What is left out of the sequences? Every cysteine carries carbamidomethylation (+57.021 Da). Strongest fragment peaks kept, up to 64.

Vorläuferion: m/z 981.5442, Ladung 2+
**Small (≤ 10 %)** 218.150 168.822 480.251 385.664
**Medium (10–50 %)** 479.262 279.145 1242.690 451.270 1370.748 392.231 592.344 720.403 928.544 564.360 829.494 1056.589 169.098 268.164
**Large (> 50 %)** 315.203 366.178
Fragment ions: 218.150 is y2 | 315.203 is y3 | 829.494 is y8 | 928.544 is y9 | 1056.589 is y10 | 1242.690 is y11 | 1370.748 is y12 | 366.178 is b4 | 479.262 is b5 | 592.344 is b6 | 720.403 is b7 | 451.270 is a5 | 169.098 is int PA | 268.164 is int VPA
Likeliest peptide: S[Dehydrated]PAQILQWQVLSNTVPAK
Reliability: highly likely
PTMs: dehydration on S1
Formula: C90H144N24O25
Precursor mass error: +0.2 ppm
Intensity explained: 81%
Cleavages seen: 9 of 17
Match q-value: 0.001
Taxon: Bos taurus
Residues whose order the peaks leave open: S1-Q4, L11-V15, A17-K18

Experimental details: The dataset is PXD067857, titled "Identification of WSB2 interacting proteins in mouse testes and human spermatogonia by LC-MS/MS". Species listed for the study: Homo sapiens and Mus musculus. Recorded for this sample: material: spermatogonia cell line lysate; treatment: control IgG pull-down. The proteins underwent trypsin digestion. Measured on Orbitrap Fusion Lumos. Fragment m/z values are singly charged equivalents where a charge could be assigned, and as recorded otherwise.